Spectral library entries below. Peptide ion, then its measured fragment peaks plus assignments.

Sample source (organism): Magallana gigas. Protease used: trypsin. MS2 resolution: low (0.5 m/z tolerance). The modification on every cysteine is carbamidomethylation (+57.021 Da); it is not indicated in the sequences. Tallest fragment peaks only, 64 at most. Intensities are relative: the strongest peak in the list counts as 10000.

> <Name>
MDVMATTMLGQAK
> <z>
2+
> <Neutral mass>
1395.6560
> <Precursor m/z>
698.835
#mz	relative abundance	Ion
247.12	791	b2
346.26	3267	y3
401.35	513
403.32	3867	y4
417.27	1130
449.20	681	a4
477.22	995	b4
516.35	2710	y5
517.39	556	y5 isotope
548.23	2084	b5
557.42	495
567.22	2185
567.98	1103
575.87	1295	y11^2+
631.28	941	b6-18
632.36	491	b6-18 isotope
642.27	4570
647.43	2798	y6
648.45	634	y6 isotope
649.35	1426	b6
662.60	569
663.67	2120
665.62	576
667.59	562
671.47	565
672.52	748
675.46	509
676.24	495
677.03	728
680.69	4580
681.41	3643
682.44	914
683.53	565
686.47	619
687.17	531
689.16	3064
690.04	10000	parent-18^2+
732.25	1118	b7-18
748.43	3787	y7
749.45	1071	y7 isotope
750.31	704	b7
797.42	585
833.54	585
838.56	578
845.46	518
849.48	7437	y8
850.49	1957	y8 isotope
863.39	1414	b8-18
881.34	1158	b8
902.49	686	y9-18
920.48	6338	y9
921.46	1573	y9 isotope
976.44	1566	b9-18
994.40	2386	b9
995.43	863	b9 isotope
1033.47	800	b10-18
1034.51	547
1051.49	4316	y10 or b10
1052.50	1432
1150.56	791	y11
1179.47	1289	b11
1180.53	695	b11 isotope
1250.44	914	b12
1251.46	605	b12 isotope
END
Match confidence: 99%

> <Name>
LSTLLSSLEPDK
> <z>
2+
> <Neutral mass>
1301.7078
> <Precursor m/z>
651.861
#mz	relative abundance	Ion
207.09	818
263.17	681
359.28	3259	y3
415.29	932	b4
451.26	1155
463.24	1584
470.29	847
474.32	1127
488.23	2554	y4
510.30	795	b5-18
528.35	1387	b5
533.94	944
536.28	1201
538.60	1755
542.86	5532	y10-18^2+
551.87	1227	y10^2+
576.30	778
577.49	695
580.40	758
581.28	2443
601.38	932	y5
607.36	984
615.39	930	b6
619.48	847
620.50	967
624.59	735
629.53	861
631.52	672
633.66	7109
634.38	3008
635.20	789
637.34	2164
639.42	975
640.17	1086
642.56	10000	parent-18^2+
643.41	2162
688.39	1890	y6
707.35	750
708.32	1027
759.19	2302
760.05	912
775.39	4753	y7
776.44	1035	y7 isotope
779.50	698
794.75	1747
795.53	1010
797.50	1181	b8-18
815.48	1089	b8
821.32	1576
822.44	755
859.20	4570
860.08	2822
863.33	1024
888.46	2561	y8
908.50	752
926.49	1461	b9-18
944.46	2439	b9
945.47	1021	b9 isotope
963.44	844
1058.56	1158
1059.58	872
1067.42	1433
1068.43	698
1102.56	784	y10
END
Match confidence: 99%